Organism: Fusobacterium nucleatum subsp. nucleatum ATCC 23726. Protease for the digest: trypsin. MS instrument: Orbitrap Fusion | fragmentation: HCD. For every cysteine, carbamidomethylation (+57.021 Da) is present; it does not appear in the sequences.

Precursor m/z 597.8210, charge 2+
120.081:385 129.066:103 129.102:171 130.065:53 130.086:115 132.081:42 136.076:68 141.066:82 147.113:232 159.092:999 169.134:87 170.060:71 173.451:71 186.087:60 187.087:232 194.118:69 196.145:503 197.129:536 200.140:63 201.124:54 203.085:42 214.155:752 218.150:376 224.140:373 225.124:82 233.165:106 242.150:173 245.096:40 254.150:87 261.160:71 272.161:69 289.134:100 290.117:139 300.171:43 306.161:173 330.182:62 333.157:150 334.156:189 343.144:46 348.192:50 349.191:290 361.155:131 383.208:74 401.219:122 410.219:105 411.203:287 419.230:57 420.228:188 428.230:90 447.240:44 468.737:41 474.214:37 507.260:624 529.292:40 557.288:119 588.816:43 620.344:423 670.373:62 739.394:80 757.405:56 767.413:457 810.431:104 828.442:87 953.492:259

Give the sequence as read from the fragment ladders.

The neutral mass of the precursor (m/z 597.8210, 2+) is 1193.627 Da.

With water plus a proton (19.018) as the starting point, the y ladder from the C-terminus reads:
y1 147.113: +128.095 = K
y2 218.150: +71.037 = A
y3 349.191: +131.041 = M
y4 420.228: +71.037 = A
y5 507.260: +87.032 = S
y6 620.344: +113.084 = L/I
y7 767.413: +147.069 = F
y8 953.492: +186.079 = W
Gap between the last y ion and the whole peptide (MH+): 241.14 = a gap (could be L/I + Q, in either order)

b series, reading in from the N-terminus, initial value a proton (1.007):
b2 242.150: +241.143 = a gap (could be L/I + Q, in either order)
b3 428.230: +186.080 = W

Together the steps give [gap 241.143]WFLSAMAK, with each open stretch written as its mass. I and L are not distinguished.

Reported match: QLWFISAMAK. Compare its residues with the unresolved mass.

241.143: QL, 241.143 by calculation
The peptide's calculated mass is 1193.627 Da.

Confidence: 0.99
Marked peaks: 147.113 [y1], 218.150 [y2], 349.191 [y3], 420.228 [y4], 507.260 [y5], 620.344 [y6], 767.413 [y7], 953.492 [y8], 242.150 [b2], 428.230 [b3], 129.102 [y1-H2O], 130.086 [y1-NH3], 200.140 [y2-H2O], 201.124 [y2-NH3], 468.737 [y8-NH3 2+], 224.140 [b2-H2O], 225.124 [b2-NH3], 410.219 [b3-H2O], 411.203 [b3-NH3], 557.288 [b4-H2O], 670.373 [b5-H2O], 757.405 [b6-H2O], 828.442 [b7-H2O], 214.155 [a2], 588.816 [precursor-H2O 2+], 203.085 [AM internal], 233.165 [FI-CO internal], 254.150 [ISA-H2O internal], 261.160 [FI internal], 272.161 [ISA internal], 290.117 [SAM internal], 300.171 [LW internal], 306.161 [WF-CO internal], 330.182 [FIS-H2O internal], 334.156 [WF internal], 348.192 [FIS internal], 361.155 [SAMA internal], 419.230 [FISA internal], 447.240 [LWF internal], 120.081 [imm(F)], 159.092 [imm(W)]